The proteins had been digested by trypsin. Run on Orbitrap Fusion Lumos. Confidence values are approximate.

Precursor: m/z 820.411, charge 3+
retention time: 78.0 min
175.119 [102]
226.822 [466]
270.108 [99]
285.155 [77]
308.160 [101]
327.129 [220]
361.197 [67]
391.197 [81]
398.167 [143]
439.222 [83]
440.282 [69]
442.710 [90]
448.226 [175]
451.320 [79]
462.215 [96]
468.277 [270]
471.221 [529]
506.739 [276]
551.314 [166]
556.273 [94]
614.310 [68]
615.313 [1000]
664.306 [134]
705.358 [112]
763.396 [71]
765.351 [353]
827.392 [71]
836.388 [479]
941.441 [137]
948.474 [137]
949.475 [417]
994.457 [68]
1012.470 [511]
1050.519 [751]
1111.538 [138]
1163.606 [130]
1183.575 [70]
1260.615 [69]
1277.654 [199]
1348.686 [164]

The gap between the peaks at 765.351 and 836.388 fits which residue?
The gap amounts to 71.037; the matching residue is alanine (A) at residue mass 71.037.

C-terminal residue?
R (arginine).

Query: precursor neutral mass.
2458.211 Da; that is (m/z − 1.00728) times 3.

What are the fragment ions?
mz,ion
175.12,y1
270.11,internal PN[Deamidated]G
285.16,internal VAN
327.13,internal PN[Deamidated]GG
361.20,y2
398.17,internal PN[Deamidated]GGA
440.28,a1
448.23,y3
468.28,b1
551.31,b2-CH4SO
615.31,b2
664.31,y5
763.40,b4-CH4SO
765.35,y6
827.39,b4
836.39,y7
941.44,b6
948.47,b7-CH4SO
949.48,y8
994.46,b7-H2O
1012.47,b7
1050.52,y9
1111.54,b8
1163.61,y10
1260.62,y11-NH3
1277.65,y11
1348.69,y12

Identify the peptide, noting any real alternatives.
[TMTpro]-YM[Oxidation]PN[Deamidated]GGAVANITLATSESWR
Estimated confidence: fairly confident
Alternatives: none close

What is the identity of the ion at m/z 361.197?
Ion: y2. m/z: 361.197. Corresponds to the last 2 residues (WR), charge 1+.

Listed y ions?
y1, y2, y3, y5, y6, y7, y8, y9, y10, y11 and y12.

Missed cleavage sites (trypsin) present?
Zero missed sites.